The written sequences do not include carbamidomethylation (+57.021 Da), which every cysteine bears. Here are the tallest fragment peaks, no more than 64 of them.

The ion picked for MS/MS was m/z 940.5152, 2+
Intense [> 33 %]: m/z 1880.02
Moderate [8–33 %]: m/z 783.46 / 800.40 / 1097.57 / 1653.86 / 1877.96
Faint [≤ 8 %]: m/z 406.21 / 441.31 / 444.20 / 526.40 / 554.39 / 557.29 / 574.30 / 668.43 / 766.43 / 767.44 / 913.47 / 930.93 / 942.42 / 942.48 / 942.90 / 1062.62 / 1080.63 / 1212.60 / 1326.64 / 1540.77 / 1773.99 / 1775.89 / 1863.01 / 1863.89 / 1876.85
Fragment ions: 406.21 is y3+ +CVK | 574.30 is y5+ +PA | 800.40 is y7+ +PE | 913.47 is y8+ +L | 1097.57 is y10+ +PS | 1212.60 is y11+ +D | 1326.64 is y12+ +N | 1540.77 is y13+ +K[hydroxyisobutyryl] | 1653.86 is y14+ +I | 554.39 is b4+ | 668.43 is b5+ +N | 783.46 is b6+ +D | 1080.63 is b9+ +PSL | 766.43 is b6-NH3+ | 1062.62 is b9-H2O+ | 526.40 is a4+ | 1880.02 is parent+ | 441.31 is internal IIK[hydroxyisobutyryl] | 557.29 is internal IK[hydroxyisobutyryl]ND
Match: IIIK[hydroxyisobutyryl]NDPSLPEPACVK (90%)
Modifications: hydroxyisobutyrylation on K4
Intensity explained: 86%
Backbone bonds with an ion: 9 of 15
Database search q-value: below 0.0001
Protein: Asparagine--tRNA ligase, cytoplasmic (Nars1, Q8BP47)
Taxon: Mus musculus
Neutral mass: 1879.016 Da

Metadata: The sample was obtained from Mus musculus. Experimental condition: material: kidney. Digest: trypsin. Mass spectrometer: timsTOF Pro. Fragment peaks have been charge-reduced to 1+ wherever their charge could be determined.